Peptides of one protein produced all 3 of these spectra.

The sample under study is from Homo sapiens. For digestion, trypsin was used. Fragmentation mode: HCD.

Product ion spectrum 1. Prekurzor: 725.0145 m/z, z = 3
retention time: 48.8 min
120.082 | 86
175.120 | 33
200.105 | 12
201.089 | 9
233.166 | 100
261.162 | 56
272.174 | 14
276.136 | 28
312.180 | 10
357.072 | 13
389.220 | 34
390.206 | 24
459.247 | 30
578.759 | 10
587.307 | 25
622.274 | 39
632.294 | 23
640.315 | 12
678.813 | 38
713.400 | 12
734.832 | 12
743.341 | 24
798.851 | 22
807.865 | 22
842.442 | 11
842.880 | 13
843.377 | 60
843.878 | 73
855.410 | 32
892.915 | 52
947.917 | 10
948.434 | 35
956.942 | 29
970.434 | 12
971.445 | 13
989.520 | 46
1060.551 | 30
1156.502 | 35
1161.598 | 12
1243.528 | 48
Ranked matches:
#1 IFQVAQ[Deamidated]ELSGEDMHQFHR: 99%
Peak annotations:
120.082 | 86 (imm(F))
175.120 | 33 (y1)
200.105 | 12 (?)
201.089 | 9 (internal-AQ[Deamidated])
233.166 | 100 (a2)
261.162 | 56 (b2)
272.174 | 14 (?)
276.136 | 28 (internal-FQ)
312.180 | 10 (y2)
357.072 | 13 (?)
389.220 | 34 (b3)
390.206 | 24 (?)
459.247 | 30 (y3)
578.759 | 10 (y9²⁺)
587.307 | 25 (y4)
622.274 | 39 (y10²⁺)
632.294 | 23 (?)
640.315 | 12 (?)
678.813 | 38 (y11²⁺)
713.400 | 12 (?)
734.832 | 12 (y12-NH3²⁺)
743.341 | 24 (y12²⁺)
798.851 | 22 (y13-H2O²⁺)
807.865 | 22 (y13²⁺)
842.442 | 11 (?)
842.880 | 13 (?)
843.377 | 60 (y14²⁺)
843.878 | 73 (y14²⁺+i)
855.410 | 32 (y6)
892.915 | 52 (y15²⁺)
947.917 | 10 (?)
948.434 | 35 (y16-NH3²⁺)
956.942 | 29 (y16²⁺)
970.434 | 12 (y7)
971.445 | 13 (y7+i)
989.520 | 46 (?)
1060.551 | 30 (?)
1156.502 | 35 (y9)
1161.598 | 12 (?)
1243.528 | 48 (y10)

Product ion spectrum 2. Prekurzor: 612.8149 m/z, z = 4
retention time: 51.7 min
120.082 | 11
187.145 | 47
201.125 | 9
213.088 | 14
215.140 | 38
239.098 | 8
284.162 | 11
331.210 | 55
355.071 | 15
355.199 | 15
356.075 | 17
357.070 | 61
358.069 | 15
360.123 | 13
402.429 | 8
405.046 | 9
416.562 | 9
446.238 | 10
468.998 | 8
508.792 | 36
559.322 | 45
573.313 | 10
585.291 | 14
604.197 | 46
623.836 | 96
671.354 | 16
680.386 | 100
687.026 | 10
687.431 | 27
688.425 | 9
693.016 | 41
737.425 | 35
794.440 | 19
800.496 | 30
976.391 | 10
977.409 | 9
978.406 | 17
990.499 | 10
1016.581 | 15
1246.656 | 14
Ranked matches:
#1 ITSAPDM[Oxidation]EDILTESEIKLDGVR: 99%
Peak annotations:
120.082 | 11 (?)
187.145 | 47 (a2)
201.125 | 9 (?)
213.088 | 14 (internal-PD)
215.140 | 38 (b2)
239.098 | 8 (?)
284.162 | 11 (b3-H2O)
331.210 | 55 (y3)
355.071 | 15 (?)
355.199 | 15 (b4-H2O)
356.075 | 17 (?)
357.070 | 61 (?)
358.069 | 15 (?)
360.123 | 13 (internal-PDM[Oxidation])
402.429 | 8 (?)
405.046 | 9 (?)
416.562 | 9 (?)
446.238 | 10 (y4)
468.998 | 8 (?)
508.792 | 36 (y9²⁺)
559.322 | 45 (y5)
573.313 | 10 (y10²⁺)
585.291 | 14 (b6)
604.197 | 46 (internal-PDM[Oxidation]ED)
623.836 | 96 (y11²⁺)
671.354 | 16 (?)
680.386 | 100 (y12²⁺)
687.026 | 10 (?)
687.431 | 27 (?)
688.425 | 9 (?)
693.016 | 41 (?)
737.425 | 35 (?)
794.440 | 19 (y14²⁺)
800.496 | 30 (y7)
976.391 | 10 (b9)
977.409 | 9 (?)
978.406 | 17 (?)
990.499 | 10 (?)
1016.581 | 15 (y9)
1246.656 | 14 (y11)

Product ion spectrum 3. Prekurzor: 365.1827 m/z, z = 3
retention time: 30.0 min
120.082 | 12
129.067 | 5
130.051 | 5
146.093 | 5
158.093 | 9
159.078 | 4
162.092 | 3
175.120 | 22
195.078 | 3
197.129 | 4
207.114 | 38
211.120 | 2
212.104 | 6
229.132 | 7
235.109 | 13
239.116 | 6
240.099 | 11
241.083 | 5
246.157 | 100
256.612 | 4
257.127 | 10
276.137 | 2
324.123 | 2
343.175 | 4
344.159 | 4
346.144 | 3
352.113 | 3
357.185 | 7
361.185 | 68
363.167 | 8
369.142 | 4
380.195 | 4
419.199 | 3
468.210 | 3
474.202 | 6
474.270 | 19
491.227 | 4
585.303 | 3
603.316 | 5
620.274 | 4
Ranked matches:
#1 SFQQELDAR: 99%
Peak annotations:
120.082 | 12 (imm(F))
129.067 | 5 (?)
130.051 | 5 (?)
146.093 | 5 (?)
158.093 | 9 (y1-NH3)
159.078 | 4 (?)
162.092 | 3 (?)
175.120 | 22 (y1)
195.078 | 3 (?)
197.129 | 4 (?)
207.114 | 38 (a2)
211.120 | 2 (?)
212.104 | 6 (?)
229.132 | 7 (y2-NH3)
235.109 | 13 (b2)
239.116 | 6 (?)
240.099 | 11 (?)
241.083 | 5 (?)
246.157 | 100 (y2)
256.612 | 4 (?)
257.127 | 10 (internal-QQ)
276.137 | 2 (internal-FQ)
324.123 | 2 (?)
343.175 | 4 (y3-H2O)
344.159 | 4 (y3-NH3)
346.144 | 3 (b3-NH3)
352.113 | 3 (?)
357.185 | 7 (y6-H2O²⁺)
361.185 | 68 (y3)
363.167 | 8 (b3)
369.142 | 4 (?)
380.195 | 4 (?)
419.199 | 3 (?)
468.210 | 3 (?)
474.202 | 6 (b4-NH3)
474.270 | 19 (y4)
491.227 | 4 (b4)
585.303 | 3 (y5-H2O)
603.316 | 5 (y5)
620.274 | 4 (b5)

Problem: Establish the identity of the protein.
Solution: Translin-associated protein X (TSNAX, Q99598).

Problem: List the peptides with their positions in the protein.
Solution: SFQQELDAR (41-49), ITSAPDMEDILTESEIKLDGVR (77-98), IFQVAQELSGEDMHQFHR (101-118).

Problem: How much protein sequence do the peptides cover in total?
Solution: Of 290 residues, they cover 49 (17%).